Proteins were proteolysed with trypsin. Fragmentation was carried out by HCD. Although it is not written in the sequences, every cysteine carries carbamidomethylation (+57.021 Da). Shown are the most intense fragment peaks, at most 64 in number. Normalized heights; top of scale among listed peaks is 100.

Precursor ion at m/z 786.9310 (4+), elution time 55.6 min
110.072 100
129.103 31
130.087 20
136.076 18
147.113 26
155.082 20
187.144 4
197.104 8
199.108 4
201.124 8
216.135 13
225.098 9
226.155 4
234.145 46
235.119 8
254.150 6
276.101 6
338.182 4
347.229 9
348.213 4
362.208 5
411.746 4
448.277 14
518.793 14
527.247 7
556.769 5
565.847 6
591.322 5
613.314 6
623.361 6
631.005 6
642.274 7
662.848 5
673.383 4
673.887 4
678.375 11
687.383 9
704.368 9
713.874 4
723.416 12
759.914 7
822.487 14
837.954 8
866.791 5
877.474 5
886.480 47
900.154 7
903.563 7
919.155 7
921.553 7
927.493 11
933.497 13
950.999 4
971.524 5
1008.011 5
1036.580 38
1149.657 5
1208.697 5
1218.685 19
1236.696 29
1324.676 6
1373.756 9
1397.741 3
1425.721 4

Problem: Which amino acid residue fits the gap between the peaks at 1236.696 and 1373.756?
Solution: A gap of 137.060 fits histidine (H), residue mass 137.059.

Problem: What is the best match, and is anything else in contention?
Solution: VPREQIVVDLSHPGVSADDQVSRLVTISK
Certainty: 0.99

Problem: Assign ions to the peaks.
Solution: 147.11 y1 | 234.15 y2 | 347.23 y3 | 448.28 y4 | 903.56 y8 | 565.85 y10^2 | 623.36 y11^2 | 759.91 y14^2 | 837.95 y16^2 | 886.48 y17^2 | 591.32 y17^3 | 723.42 b6 | 362.21 b6^2 | 822.49 b7 | 411.75 b7^2 | 921.55 b8 | 1036.58 b9 | 518.79 b9^2 | 1149.66 b10 | 1236.70 b11 | 1373.76 b12 | 687.38 b12^2 | 1008.01 b19^2 | 866.79 b24^3 | 933.50 b26^3 | 129.10 y1-H2O | 130.09 y1-NH3 | 216.14 y2-H2O | 877.47 y17-H2O^2 | 1218.69 b11-H2O | 678.38 b12-H2O^2 | 1208.70 a11 | 155.08 int(PG) | 197.10 int(SH-CO) | 201.12 int(LS) | 225.10 int(SH) | 235.12 int(HP) | 254.15 int(PGV) | 338.18 int(LSH) | 527.25 int(PGVSAD) | 110.07 immonium H

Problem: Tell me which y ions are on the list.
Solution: y1, y2, y3, y4, y8, y10, y11, y14, y16 and y17.

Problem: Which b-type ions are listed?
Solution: b6, b7, b8, b9, b10, b11, b12, b19, b24 and b26.

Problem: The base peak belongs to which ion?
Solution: The ion observed at m/z 110.072 is immonium H. It represents the immonium ion of histidine.